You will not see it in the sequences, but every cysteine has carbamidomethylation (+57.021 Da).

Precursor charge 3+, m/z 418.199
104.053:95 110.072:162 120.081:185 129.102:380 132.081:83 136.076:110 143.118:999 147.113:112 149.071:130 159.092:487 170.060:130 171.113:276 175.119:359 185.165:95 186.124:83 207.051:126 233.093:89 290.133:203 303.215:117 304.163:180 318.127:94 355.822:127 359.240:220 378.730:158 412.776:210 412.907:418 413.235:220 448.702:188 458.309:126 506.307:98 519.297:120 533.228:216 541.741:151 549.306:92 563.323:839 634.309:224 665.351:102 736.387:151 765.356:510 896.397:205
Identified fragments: 175.119 [y1]; 303.215 [y2]; 765.356 [y6]; 896.397 [y7]; 448.702 [y7^2+]; 541.741 [y8^2+]; 171.113 [b2]; 533.228 [y8-17^2+]; 143.118 [a2]; 290.133 [internal WM-28]; 318.127 [internal WM]; 104.053 [immonium M]; 159.092 [immonium W]
Putative peptide: AVWMMDSEKR [almost certain, 99%]
Bonds covered: 5 of 9
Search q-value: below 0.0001
Protein match: E3 ubiquitin-protein ligase NEDD4 (Nedd4, P46935)
Species: Mus musculus

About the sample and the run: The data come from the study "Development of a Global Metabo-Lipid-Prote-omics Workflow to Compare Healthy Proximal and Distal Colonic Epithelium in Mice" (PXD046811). organism=Mus musculus. Digestion was done with trypsin. How were the spectra acquired? On Q Exactive HF-X, using HCD.